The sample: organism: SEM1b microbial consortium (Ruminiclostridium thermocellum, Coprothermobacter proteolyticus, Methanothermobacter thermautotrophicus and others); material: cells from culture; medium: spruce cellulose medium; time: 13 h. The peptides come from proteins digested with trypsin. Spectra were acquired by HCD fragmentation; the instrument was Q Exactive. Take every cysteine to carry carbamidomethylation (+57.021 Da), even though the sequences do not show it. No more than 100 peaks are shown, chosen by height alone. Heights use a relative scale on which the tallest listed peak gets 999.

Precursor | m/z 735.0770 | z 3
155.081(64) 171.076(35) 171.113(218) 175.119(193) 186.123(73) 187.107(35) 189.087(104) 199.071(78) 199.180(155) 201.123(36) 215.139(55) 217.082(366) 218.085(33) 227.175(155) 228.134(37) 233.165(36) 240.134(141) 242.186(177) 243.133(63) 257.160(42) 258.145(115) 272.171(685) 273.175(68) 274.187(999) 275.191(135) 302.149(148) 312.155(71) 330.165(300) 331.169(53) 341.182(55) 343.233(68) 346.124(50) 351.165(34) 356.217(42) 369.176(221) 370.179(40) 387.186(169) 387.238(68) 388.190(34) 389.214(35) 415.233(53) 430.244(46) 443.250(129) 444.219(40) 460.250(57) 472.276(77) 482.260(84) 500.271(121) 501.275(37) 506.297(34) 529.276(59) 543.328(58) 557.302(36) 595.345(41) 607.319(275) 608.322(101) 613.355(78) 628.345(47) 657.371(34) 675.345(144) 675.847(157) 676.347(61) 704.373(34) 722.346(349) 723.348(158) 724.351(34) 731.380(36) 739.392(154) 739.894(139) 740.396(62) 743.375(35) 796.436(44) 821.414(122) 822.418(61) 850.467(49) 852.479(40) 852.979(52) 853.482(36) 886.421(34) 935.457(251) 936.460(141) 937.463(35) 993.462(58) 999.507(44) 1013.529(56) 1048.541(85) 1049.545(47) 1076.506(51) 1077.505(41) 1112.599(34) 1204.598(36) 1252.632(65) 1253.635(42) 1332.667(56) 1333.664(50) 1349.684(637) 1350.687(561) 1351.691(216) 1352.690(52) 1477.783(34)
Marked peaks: 175.119 y1 +R, 274.187 y2 +V, 389.214 y3 +D, 460.250 y4 +A, 607.319 y5 +F, 722.346 y6 +D, 821.414 y7 +V, 935.457 y8 +N, 1048.541 y9 +I, 1252.632 y11 +GF, 1349.684 y12 +P, 675.345 y12²⁺, 1477.783 y13 +K, 739.392 y13²⁺, 852.479 y15²⁺ +IL, 171.113 b2 +GI, 258.145 b3 +S, 387.186 b4 +E, 500.271 b5 +I, 613.355 b6 +I, 257.160 y2-NH3, 1332.667 y12-NH3, 240.134 b3-H2O, 369.176 b4-H2O, 482.260 b5-H2O, 595.345 b6-H2O, 472.276 a5, 155.081 int. PG, 189.087 int. SE-CO, 199.071 int. SE-H2O, 199.180 int. II-CO, 201.123 int. IS, 215.139 int. EI-CO, 217.082 int. SE, 227.175 int. II, 228.134 int. IN, 242.186 int. LK, 243.133 int. EI, 302.149 int. PGF, 312.155 int. ISE-H2O, 330.165 int. ISE, 356.217 int. EII, 415.233 int. PGFI, 430.244 int. KPGF, 443.250 int. ISEI, 529.276 int. PGFIN, 628.345 int. PGFINV, 218.085 int. SE isotope, 275.191 y2 isotope, 331.169 int. ISE isotope, 370.179 b4-H2O isotope, 388.190 b4 isotope, 501.275 b5 isotope, 608.322 y5 isotope, 675.847 y12²⁺ isotope, 676.347 y12²⁺ 2nd isotope, 723.348 y6 isotope, 724.351 y6 2nd isotope, 739.894 y13²⁺ isotope, 740.396 y13²⁺ 2nd isotope, 822.418 y7 isotope, 852.979 y15²⁺ isotope, 853.482 y15²⁺ 2nd isotope, 936.460 y8 isotope, 937.463 y8 2nd isotope, 1049.545 y9 isotope, 1253.635 y11 isotope, 1333.664 y12-NH3 isotope, 1350.687 y12 isotope, 1351.691 y12 2nd isotope, 1352.690 y12 3rd isotope
Hits: {"GISEIILKPGFINVDFADVR": "99%"}
Elemental formula: C102H163N25O29 | Precursor mass error: +2.0 ppm | Bond coverage: 17 of 19 | Species: Coprothermobacter proteolyticus | Neutral mass: 2202.209 Da